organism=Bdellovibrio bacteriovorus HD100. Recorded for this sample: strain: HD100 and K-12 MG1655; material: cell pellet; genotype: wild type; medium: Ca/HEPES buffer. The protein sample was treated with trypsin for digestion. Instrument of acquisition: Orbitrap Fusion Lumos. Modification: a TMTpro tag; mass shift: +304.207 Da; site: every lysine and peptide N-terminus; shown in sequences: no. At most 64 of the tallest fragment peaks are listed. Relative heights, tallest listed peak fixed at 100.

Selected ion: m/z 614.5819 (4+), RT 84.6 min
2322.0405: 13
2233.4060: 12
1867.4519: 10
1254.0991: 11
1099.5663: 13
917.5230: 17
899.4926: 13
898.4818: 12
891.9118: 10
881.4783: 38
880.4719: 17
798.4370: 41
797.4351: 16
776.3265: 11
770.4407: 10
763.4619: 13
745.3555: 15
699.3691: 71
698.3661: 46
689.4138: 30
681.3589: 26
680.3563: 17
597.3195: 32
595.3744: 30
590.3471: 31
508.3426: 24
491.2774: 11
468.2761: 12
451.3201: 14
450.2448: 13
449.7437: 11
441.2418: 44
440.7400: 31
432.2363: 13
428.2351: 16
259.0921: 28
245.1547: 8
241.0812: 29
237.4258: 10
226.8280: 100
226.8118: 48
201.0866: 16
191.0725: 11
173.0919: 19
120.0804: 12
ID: DAVVIDPVWDYDPASGK (confident)
Modified residues: only the fixed ones
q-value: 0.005
From protein: Metallo-beta-lactamase superfamily protein (Bd1301, Q6MNF6)
Location: 27-43
Organism: Bdellovibrio bacteriovorus
Order not shown by the fragments: D1-A2, I5-D6, P7-D12, P13-A14
Fragment assignments: y1 at 451.32, b2 at 491.28, y2 at 508.34, b3 at 590.35, y3 at 595.37, b4 at 689.41, y5 at 763.46, b6 at 917.52